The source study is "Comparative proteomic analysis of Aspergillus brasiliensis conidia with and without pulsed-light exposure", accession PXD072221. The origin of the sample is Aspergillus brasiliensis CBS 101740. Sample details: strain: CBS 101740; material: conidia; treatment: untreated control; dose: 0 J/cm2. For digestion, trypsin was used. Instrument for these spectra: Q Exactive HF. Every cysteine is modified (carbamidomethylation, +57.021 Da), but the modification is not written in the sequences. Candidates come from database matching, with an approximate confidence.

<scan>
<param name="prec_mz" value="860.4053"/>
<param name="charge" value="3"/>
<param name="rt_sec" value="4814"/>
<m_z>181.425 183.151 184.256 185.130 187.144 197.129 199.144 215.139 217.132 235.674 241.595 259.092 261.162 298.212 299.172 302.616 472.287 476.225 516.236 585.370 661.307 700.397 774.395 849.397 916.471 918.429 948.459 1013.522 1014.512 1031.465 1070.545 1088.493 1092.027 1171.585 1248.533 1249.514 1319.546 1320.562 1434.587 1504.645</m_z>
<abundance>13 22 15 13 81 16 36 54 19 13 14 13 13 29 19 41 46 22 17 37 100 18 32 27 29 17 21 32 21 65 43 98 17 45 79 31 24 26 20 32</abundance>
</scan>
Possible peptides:
- TLEEYGGVILANACGPCIGQWDR [0.90]
Monoisotopic mass: 2578.1944 Da | Bonds covered: 10 of 22 | Protein match: Aconitate hydratase, mitochondrial (ASPBRDRAFT_40905, A0A1L9UNG2) | Position in protein: 416-438
Explained peaks:
476.225	y3
661.307	y5
774.395	y6
1031.465	y8
516.236	y8++
1088.493	y9
1248.533	y10
1319.546	y11
1504.645	y13
215.139	b2
849.397	b8
197.129	b2-H2O
187.144	a2
185.130	internal-LA
259.092	internal-EE
298.212	internal-ILA
299.172	internal-LAN